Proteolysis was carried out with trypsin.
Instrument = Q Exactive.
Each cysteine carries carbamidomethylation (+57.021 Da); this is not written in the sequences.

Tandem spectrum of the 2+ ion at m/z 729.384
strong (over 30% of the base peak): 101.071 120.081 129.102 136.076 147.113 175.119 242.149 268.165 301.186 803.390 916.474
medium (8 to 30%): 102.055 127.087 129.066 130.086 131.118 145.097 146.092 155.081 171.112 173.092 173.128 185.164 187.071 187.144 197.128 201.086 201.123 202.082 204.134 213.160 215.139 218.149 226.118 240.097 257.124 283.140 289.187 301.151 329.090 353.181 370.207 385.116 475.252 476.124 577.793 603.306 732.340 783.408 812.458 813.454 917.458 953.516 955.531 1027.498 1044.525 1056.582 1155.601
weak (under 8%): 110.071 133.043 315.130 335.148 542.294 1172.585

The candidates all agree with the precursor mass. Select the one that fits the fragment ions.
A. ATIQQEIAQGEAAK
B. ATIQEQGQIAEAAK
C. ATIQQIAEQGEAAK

C. Ion matches (b and y): 10 for A, 6 for B and 12 for C.

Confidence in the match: very strong, 99%
Fragment assignments: 101.07: immonium Q, 102.06: immonium E, 129.10: y1-H2O+, 130.09: y1-NH3+, 145.10: a2+, 147.11: y1+, 155.08: b2-H2O+, 173.09: b2+, 201.12: y2-NH3+, 218.15: y2+, 268.17: b3-H2O+, 289.19: y3+, 315.13: internal-EQG, 370.21: internal-IQQ, 475.25: y5+, 542.29: b5+, 577.79: y11-H2O++, 603.31: y6+, 732.34: y7+, 803.39: y8+, 916.47: y9+, 1027.50: y10-NH3+, 1044.53: y10+, 1172.59: y11+